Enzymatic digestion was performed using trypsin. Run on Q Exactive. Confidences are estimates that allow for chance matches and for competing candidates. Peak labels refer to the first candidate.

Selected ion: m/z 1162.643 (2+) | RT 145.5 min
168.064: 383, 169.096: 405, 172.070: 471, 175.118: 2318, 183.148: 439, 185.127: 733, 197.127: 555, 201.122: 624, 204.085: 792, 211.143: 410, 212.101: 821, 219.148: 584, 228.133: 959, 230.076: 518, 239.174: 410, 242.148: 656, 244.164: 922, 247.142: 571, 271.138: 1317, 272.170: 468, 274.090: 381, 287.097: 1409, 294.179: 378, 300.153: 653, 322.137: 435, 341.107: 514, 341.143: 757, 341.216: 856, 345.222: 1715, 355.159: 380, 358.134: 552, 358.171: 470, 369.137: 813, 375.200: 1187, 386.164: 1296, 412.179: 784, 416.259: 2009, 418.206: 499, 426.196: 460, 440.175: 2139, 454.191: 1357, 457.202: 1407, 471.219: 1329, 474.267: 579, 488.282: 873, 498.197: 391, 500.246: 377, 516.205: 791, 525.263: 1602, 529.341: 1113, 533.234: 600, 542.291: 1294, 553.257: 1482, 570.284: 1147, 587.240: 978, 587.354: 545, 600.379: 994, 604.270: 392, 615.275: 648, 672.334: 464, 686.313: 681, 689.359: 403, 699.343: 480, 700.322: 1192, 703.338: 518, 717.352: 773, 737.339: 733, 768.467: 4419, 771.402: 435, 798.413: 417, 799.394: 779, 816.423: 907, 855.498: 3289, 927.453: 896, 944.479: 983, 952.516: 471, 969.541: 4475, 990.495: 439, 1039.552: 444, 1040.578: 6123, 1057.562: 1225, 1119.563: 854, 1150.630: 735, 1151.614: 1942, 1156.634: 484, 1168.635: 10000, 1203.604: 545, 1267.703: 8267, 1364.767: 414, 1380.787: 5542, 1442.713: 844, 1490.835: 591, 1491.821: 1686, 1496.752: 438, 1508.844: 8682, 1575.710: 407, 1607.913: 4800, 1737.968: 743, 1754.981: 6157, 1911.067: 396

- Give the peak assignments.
  169.096 = internal PA, 172.070 = internal NG, 175.118 = y1, 185.127 = b2, 219.148 = internal VF-28, 228.133 = internal VQ, 230.076 = internal DN, 242.148 = internal QL, 247.142 = internal VF, 271.138 = internal NGV, 287.097 = internal DNG, 300.153 = b3, 341.216 = internal VQL, 345.222 = y3, 375.200 = internal FVQ, 386.164 = internal DNGV, 416.259 = y4, 418.206 = internal NGVF, 454.191 = b5-17, 471.219 = b5, 474.267 = internal VFVQ, 488.282 = internal FVQL, 529.341 = y5, 542.291 = a6, 553.257 = b6-17, 570.284 = b6, 600.379 = y6, 689.359 = a7, 699.343 = b7-18, 700.322 = b7-17, 717.352 = b7, 768.467 = y8, 798.413 = b8-18, 799.394 = b8-17, 816.423 = b8, 855.498 = y9, 927.453 = b9-17, 944.479 = b9, 952.516 = y10-17, 969.541 = y10, 1039.552 = b10-18, 1040.578 = y11, 1057.562 = b10, 1150.630 = y12-18, 1151.614 = y12-17, 1156.634 = b11, 1168.635 = y12, 1267.703 = y13, 1380.787 = y14, 1490.835 = y15-18, 1491.821 = y15-17, 1508.844 = y15, 1607.913 = y16, 1737.968 = y17-17, 1754.981 = y17, 1911.067 = y19

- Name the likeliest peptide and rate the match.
    AIDNGVFVQLVQANSPAALAGLR, probability 99%

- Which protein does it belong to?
  Syndecan binding protein (syntenin) 2 (sdcbp2, A0A671WV36), residues 135 to 157.

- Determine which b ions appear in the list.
  b2, b3, b5, b6, b7, b8, b9, b10 and b11.